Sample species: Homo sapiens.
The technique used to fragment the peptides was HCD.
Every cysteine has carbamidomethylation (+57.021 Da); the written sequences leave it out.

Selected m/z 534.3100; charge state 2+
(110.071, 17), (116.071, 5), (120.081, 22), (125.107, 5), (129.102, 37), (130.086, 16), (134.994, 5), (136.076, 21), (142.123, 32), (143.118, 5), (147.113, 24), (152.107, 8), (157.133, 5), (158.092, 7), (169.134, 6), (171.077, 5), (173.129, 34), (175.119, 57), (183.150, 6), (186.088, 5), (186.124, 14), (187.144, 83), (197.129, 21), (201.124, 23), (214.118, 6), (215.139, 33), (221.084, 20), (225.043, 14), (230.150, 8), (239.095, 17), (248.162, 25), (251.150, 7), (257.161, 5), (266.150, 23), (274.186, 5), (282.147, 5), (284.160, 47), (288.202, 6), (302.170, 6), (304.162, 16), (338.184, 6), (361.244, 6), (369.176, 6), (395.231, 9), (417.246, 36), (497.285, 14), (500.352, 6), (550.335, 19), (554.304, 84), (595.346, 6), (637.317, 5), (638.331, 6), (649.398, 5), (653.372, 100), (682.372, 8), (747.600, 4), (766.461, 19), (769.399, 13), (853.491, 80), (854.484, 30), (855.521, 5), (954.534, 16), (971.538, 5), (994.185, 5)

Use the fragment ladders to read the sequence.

Precursor at m/z 534.3100 and 2+, hence neutral mass 1066.605 Da.

y series, read from the C-terminus, beginning at water plus a proton (19.018):
y1 175.119: +156.101 = R
y2 304.162: +129.043 = E
y3 417.246: +113.084 = L/I
y4 554.304: +137.058 = H
y5 653.372: +99.068 = V
y6 766.461: +113.089 = L/I
y7 853.491: +87.030 = S
y8 954.534: +101.043 = T
Last y -> MH+ (whole peptide): 113.08 = L/I

b ladder as read from the N-terminus, with a proton (1.007) as the base:
b2 215.139: +214.132 = a gap consistent with L/I + T
b3 302.170: +87.031 = S

LTSIVHLER, calculated mass 1066.613 Da, is the peptide that was matched. Caveat: nothing in these steps tells L from I.

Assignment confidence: 90%
Labelled peaks:
110.071  imm(H)
158.092  y1-NH3+
173.129  int(SI-CO)
175.119  y1+
187.144  a2+
197.129  b2-H2O+
201.124  int(SI)
215.139  b2+
251.150  int(HL)
284.160  b3-H2O+
302.170  b3+
304.162  y2+
417.246  y3+
554.304  y4+
653.372  y5+
766.461  y6+
853.491  y7+
954.534  y8+